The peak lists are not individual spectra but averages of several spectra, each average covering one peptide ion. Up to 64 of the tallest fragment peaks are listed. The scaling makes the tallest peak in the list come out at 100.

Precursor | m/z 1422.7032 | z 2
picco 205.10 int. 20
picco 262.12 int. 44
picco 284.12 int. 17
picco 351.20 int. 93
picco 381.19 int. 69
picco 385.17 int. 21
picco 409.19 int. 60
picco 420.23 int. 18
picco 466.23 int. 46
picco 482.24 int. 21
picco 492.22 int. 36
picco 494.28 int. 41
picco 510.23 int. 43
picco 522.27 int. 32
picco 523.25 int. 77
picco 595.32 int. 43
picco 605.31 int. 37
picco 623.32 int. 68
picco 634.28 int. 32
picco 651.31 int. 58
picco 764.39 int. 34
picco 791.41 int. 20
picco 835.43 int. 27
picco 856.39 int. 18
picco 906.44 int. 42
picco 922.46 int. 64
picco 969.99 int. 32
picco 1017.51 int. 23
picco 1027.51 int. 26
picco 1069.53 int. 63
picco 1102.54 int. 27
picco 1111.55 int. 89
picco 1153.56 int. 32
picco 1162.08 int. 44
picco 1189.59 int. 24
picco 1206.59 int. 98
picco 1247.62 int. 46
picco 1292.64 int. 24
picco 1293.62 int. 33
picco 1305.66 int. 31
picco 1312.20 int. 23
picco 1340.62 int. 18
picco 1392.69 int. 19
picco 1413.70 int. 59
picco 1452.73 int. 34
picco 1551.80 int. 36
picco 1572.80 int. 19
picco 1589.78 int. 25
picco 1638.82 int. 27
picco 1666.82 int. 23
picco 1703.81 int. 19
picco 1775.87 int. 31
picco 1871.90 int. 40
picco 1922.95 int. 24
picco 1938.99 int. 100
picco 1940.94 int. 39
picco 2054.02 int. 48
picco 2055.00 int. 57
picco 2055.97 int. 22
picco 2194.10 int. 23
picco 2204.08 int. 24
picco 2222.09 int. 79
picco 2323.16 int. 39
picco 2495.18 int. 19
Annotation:
1938.99 → y18
1206.59 → y11
351.20 → y3
1111.55 → y21(2+)
2222.09 → y21
523.25 → y5
381.19 → a4
623.32 → b6
922.46 → y9
1069.53 → y10
409.19 → b4
1413.70 → precursor-H2O(2+)
651.31 → y6
1247.62 → b24(2+)
466.23 → y4
262.12 → b3
1162.08 → y22(2+)
595.32 → a6
906.44 → b9
494.28 → a5
2323.16 → y22
605.31 → b6-H2O
1551.80 → y14
1452.73 → y13
764.39 → y7
1293.62 → b13
969.99 → y18(2+)
1153.56 → y22-NH3(2+)
634.28 → y6-NH3
522.27 → b5
1775.87 → b17
1305.66 → y12
1638.82 → b16
835.43 → y8
1102.54 → y21-H2O(2+)
1027.51 → y19(2+)
2204.08 → y21-H2O
1922.95 → b18
1666.82 → y15
2194.10 → b21
385.17 → internal-TPAD
205.10 → b2
791.41 → b8
1392.69 → b14
284.12 → internal-PAD
Potential peptides:
1. GFGFITPADGSKDVFVHFSAIQGN[Deamidated]GFK, confident
Modified residues: deamidation on N24 | Formula: C133H190N32O38 | Calculated monoisotopic mass: 2843.3919 Da | Explained intensity: 79% | Backbone bonds with an ion: 20 of 26 | Taxon: Escherichia coli

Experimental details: The sample was obtained from Escherichia coli. Which fragmentation method? HCD.